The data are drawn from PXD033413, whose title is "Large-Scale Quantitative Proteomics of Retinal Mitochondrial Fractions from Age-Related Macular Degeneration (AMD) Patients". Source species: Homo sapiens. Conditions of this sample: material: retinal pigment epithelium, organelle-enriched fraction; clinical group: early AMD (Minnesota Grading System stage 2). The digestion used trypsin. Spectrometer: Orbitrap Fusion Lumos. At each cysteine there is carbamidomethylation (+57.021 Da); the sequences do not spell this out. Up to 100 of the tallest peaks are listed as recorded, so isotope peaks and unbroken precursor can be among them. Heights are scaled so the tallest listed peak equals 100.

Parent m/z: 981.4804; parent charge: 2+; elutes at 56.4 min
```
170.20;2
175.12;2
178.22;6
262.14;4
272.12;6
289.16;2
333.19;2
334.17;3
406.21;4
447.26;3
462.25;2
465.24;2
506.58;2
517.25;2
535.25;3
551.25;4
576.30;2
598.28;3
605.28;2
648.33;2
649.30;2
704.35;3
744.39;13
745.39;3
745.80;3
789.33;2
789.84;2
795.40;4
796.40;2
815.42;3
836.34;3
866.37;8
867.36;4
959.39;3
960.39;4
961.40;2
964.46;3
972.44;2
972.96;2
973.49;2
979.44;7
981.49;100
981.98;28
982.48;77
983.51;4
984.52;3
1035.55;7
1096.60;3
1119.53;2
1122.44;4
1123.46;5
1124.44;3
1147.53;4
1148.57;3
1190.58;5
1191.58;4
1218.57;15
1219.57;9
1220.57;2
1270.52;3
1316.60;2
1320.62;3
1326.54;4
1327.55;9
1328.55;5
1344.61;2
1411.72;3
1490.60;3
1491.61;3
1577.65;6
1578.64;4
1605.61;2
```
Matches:
* [Gln->pyro-Glu]-QRPADAEDLPAAPGQSIDK 90%
Modifications: cyclisation to pyroglutamate on the N-terminus
Molecular formula: C83H132N24O31
Calculated monoisotopic mass: 1960.9490 Da
Precursor error: -1.4 ppm
Intensity explained: 22%
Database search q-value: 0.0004
Protein match: eEF1A lysine and N-terminal methyltransferase (METTL13, Q8N6R0)
Taxon: Homo sapiens
Observed mass: 1960.946 Da
Order taken from the database: Q1-D5, A6-D8, P10-A11, P13-Q15, S16-I17, D18-K19
Assigned peaks:
1218.57: b12
744.39: y7
1219.57: b12 isotope
866.37: b8
979.44: b9
1190.58: a12
983.51: y10
1147.53: b11
551.25: b5
1191.58: a12 isotope
262.14: y2
598.28: internal PGQSID
745.39: y7 isotope
815.42: y8
1411.72: y14
984.52: y10 isotope
1096.60: y11
1220.57: b12 2nd isotope
972.96: prec-NH3++
462.25: y4
Probable co-eluting peptide: EAALSYGFYGCHCGVGGR, 2+, precursor 980.92. Ions: y1 175.12, b3 272.12, y3 289.16, y9 959.39, y12 1326.54